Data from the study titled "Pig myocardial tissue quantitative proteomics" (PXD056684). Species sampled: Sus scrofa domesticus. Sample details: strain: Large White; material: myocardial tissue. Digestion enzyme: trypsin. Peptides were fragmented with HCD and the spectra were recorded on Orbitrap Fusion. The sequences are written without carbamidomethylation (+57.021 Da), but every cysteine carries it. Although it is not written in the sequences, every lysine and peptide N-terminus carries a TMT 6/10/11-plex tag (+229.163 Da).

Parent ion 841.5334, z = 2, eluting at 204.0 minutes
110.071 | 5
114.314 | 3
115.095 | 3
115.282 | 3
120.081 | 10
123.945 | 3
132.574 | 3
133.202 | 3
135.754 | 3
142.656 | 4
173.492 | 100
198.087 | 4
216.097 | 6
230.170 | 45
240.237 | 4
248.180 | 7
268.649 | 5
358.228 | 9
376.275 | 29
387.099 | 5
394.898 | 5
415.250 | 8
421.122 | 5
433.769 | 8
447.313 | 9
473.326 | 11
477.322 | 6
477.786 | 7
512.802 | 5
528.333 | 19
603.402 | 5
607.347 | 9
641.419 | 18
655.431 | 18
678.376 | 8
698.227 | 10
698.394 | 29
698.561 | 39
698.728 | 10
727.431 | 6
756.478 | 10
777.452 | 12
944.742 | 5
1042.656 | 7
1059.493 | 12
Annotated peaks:
ion	m/z
whole tag	230.170
b1	358.228
y1	376.275
b2	415.250
b3	528.333
y3	603.402
b4	641.419
Proposed peptide: QGLLPVLENLK
Reliability: 0.98
Lower-ranked matches: none found
Mods: only the fixed ones
Elemental formula: C72[13C]8H138N16[15N]2O20
Calculated mass: 1681.0544 Da
Intensity explained: 25%
Bond coverage: 6 of 10
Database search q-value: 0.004
Observed mass: 1681.052 Da
Looks chimeric with: VIAAATQCALSTSQLVACAK (3+), giving y2 447.313, y3 607.347, b5 655.431, y4 678.376, b6 756.478, y5 777.452